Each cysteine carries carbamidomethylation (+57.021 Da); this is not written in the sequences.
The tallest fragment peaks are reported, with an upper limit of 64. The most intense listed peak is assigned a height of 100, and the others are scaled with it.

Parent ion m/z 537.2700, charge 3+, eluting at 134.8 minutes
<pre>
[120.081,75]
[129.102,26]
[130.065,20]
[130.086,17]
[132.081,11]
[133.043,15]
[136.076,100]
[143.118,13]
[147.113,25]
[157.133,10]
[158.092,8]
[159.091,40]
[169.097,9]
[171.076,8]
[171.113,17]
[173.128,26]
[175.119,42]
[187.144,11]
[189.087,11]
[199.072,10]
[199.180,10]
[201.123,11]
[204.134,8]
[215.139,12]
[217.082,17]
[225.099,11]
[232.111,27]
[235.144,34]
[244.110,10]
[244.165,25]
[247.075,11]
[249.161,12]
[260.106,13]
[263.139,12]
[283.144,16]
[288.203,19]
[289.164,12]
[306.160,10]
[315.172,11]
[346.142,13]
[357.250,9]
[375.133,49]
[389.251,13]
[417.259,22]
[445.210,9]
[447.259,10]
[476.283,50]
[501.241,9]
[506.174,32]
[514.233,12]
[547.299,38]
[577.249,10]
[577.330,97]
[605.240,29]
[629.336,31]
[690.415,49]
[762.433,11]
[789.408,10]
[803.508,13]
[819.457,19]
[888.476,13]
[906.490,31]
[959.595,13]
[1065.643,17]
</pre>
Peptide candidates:
* CVDMVVSELTSTIR, 0.99
Modified residues: only the fixed ones | Formula: C66H116N18O24S2 | Precursor error: +1.9 ppm | Matched intensity: 39% | Bonds covered: 12 of 13 | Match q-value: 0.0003 | Source protein: Isoform 3 of Dynamin-1 (Dnm1, P39053-3) | Order not shown by the fragments: C1-V2
Peak annotations:
<pre>
[120.081,75] unknown
[129.102,26] unknown
[130.065,20] unknown
[130.086,17] unknown
[132.081,11] unknown
[133.043,15] a1
[136.076,100] unknown
[143.118,13] unknown
[147.113,25] unknown
[157.133,10] unknown
[158.092,8] y1-NH3
[159.091,40] unknown
[169.097,9] unknown
[171.076,8] unknown
[171.113,17] unknown
[173.128,26] unknown
[175.119,42] y1
[187.144,11] unknown
[189.087,11] unknown
[199.072,10] unknown
[199.180,10] unknown
[201.123,11] unknown
[204.134,8] unknown
[215.139,12] unknown
[217.082,17] unknown
[225.099,11] unknown
[232.111,27] a2
[235.144,34] unknown
[244.110,10] unknown
[244.165,25] unknown
[247.075,11] unknown
[249.161,12] unknown
[260.106,13] b2
[263.139,12] unknown
[283.144,16] unknown
[288.203,19] y2
[289.164,12] unknown
[306.160,10] unknown
[315.172,11] unknown
[346.142,13] internal VDM
[357.250,9] unknown
[375.133,49] b3
[389.251,13] y3
[417.259,22] unknown
[445.210,9] internal VDMV
[447.259,10] unknown
[476.283,50] y4
[501.241,9] unknown
[506.174,32] b4
[514.233,12] unknown
[547.299,38] unknown
[577.249,10] a5
[577.330,97] y5
[605.240,29] b5
[629.336,31] unknown
[690.415,49] y6
[762.433,11] unknown
[789.408,10] unknown
[803.508,13] unknown
[819.457,19] y7
[888.476,13] y8-H2O
[906.490,31] y8
[959.595,13] unknown
[1065.643,17] unknown
</pre>

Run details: The sample was sourced from Mus musculus. The sample: genotype: wild type. Cleavage enzyme: trypsin. Setup: Q Exactive Plus, HCD.